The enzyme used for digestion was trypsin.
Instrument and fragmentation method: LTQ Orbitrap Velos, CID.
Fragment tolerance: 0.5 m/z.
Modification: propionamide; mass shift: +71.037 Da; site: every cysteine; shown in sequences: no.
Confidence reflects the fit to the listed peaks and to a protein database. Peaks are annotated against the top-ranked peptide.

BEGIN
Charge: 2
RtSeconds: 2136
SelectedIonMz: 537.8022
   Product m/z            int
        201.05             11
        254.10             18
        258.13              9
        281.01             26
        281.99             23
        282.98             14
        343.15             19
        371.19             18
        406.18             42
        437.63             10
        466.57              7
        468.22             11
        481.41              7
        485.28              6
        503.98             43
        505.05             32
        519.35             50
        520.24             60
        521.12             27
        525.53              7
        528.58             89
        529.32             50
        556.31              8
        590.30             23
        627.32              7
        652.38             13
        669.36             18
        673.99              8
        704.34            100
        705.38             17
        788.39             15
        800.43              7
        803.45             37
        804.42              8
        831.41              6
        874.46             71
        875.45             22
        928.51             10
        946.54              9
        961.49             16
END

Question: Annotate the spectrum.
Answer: [(406.18, "y3 +MQK"), (519.35, "y4 +I"), (590.30, "y5 +A"), (704.34, "y6 +N"), (803.45, "y7 +V"), (874.46, "y8 +A"), (437.63, "y8^2"), (961.49, "y9 +S"), (481.41, "y9^2"), (201.05, "b2 +LS"), (371.19, "b4 +AV"), (485.28, "b5 +N"), (556.31, "b6 +A"), (669.36, "b7 +I"), (800.43, "b8 +M"), (928.51, "b9 +Q"), (258.13, "y2-NH3"), (254.10, "b3-H2O"), (468.22, "b5-NH3"), (652.38, "b7-NH3"), (343.15, "a4"), (528.58, "precursor-H2O^2"), (705.38, "y6+i"), (804.42, "y7+i"), (875.45, "y8+i")]

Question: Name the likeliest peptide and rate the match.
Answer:
1. LSAVNAIMQK 0.99

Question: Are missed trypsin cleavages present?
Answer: Missed sites: 0.